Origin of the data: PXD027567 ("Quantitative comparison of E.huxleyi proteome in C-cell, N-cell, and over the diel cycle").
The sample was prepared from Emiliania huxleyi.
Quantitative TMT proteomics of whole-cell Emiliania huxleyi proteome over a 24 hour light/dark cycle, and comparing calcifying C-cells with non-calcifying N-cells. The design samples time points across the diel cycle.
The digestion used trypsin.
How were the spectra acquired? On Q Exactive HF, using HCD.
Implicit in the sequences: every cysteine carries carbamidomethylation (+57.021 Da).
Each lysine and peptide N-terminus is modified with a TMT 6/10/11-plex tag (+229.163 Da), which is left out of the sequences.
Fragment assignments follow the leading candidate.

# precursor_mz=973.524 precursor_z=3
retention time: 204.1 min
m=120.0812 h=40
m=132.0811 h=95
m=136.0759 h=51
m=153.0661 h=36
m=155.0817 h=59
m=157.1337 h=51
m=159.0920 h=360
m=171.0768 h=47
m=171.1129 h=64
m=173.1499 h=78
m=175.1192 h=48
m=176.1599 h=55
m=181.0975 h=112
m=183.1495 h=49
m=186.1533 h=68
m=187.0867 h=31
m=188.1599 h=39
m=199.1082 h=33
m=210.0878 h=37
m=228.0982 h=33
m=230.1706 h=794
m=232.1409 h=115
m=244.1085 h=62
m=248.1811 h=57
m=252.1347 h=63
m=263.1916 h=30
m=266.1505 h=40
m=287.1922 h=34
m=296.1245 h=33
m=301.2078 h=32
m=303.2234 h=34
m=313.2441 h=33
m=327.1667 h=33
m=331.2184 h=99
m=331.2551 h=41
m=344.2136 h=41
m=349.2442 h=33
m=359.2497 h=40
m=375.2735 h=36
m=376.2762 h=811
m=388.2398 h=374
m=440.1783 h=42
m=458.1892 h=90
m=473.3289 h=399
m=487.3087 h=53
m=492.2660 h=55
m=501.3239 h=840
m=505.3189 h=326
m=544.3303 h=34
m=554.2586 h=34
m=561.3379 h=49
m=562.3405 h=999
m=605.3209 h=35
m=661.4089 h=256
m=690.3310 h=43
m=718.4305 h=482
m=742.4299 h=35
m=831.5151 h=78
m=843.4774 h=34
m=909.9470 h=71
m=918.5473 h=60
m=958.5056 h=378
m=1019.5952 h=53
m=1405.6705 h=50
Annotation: {"y1 +K": 376.2762, "y2 +E": 505.3189, "y3 +G": 562.3405, "y4 +V": 661.4089, "y5 +G": 718.4305, "y6 +L": 831.5151, "y7 +S": 918.5473, "y8 +T": 1019.5952, "b1 +T": 331.2184, "b2 +G": 388.2398, "b3 +I": 501.3239, "b6 +PGS": 742.4299, "b7 +T": 843.4774, "b8 +D": 958.5056, "y1-17": 359.2497, "y2-18": 487.3087, "y3-18": 544.3303, "a1": 303.2234, "a3": 473.3289, "int. PG": 155.0817, "int. GI": 171.1129, "int. PT-18": 181.0975, "int. PT": 199.1082, "int. GW": 244.1085, "int. PTAG": 327.1667, "int. PGSTD": 458.1892, "imm. W": 159.0920, "tag ion": 230.1706}
Candidate sequences: {"TGIPGSTDPTAGSTGWALTSLGVGEK": 0.99}
Modified residues: only the fixed ones; Share of listed intensity explained: 80%; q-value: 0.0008; Taxon: Emiliania huxleyi; Observed mass: 2917.550 Da